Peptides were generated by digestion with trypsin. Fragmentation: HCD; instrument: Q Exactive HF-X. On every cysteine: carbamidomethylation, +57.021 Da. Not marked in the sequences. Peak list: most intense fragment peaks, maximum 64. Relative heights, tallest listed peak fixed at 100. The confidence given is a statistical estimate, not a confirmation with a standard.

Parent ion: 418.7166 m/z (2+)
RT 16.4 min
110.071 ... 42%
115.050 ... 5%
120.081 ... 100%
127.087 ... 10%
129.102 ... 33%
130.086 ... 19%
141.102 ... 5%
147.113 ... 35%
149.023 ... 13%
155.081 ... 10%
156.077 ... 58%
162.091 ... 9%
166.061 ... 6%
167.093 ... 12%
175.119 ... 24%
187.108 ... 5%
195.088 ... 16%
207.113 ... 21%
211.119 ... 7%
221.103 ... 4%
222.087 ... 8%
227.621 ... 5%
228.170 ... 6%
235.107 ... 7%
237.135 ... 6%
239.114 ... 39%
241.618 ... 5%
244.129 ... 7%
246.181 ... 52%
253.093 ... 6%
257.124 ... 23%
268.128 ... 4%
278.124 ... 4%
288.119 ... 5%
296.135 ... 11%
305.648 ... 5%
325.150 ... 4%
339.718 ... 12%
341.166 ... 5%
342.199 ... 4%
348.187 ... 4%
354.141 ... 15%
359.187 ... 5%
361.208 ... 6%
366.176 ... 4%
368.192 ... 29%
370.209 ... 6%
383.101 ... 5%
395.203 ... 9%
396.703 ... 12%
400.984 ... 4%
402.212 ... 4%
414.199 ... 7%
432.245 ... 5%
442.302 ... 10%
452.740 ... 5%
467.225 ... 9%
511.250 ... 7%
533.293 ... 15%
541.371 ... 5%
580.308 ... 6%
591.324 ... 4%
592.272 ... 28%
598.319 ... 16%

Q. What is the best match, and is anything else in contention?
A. THDILTH (99%)

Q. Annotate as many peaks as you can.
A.
imm(H)	110.071
y1+	156.077
a2+	211.119
b2-H2O+	221.103
b2+	239.114
y2+	257.124
internal-DIL	342.199
b3+	354.141
y6-H2O++	359.187
internal-HDI	366.176
y6++	368.192
y3+	370.209
b4+	467.225
b5+	580.308
y5+	598.319

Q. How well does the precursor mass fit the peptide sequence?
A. The mass error is -0.2 ppm, as the calculated m/z is 418.7167.

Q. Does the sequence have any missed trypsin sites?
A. None were missed.

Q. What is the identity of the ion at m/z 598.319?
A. What appears at m/z 598.319 is y5+, namely the last 5 residues (DILTH), charge 1+.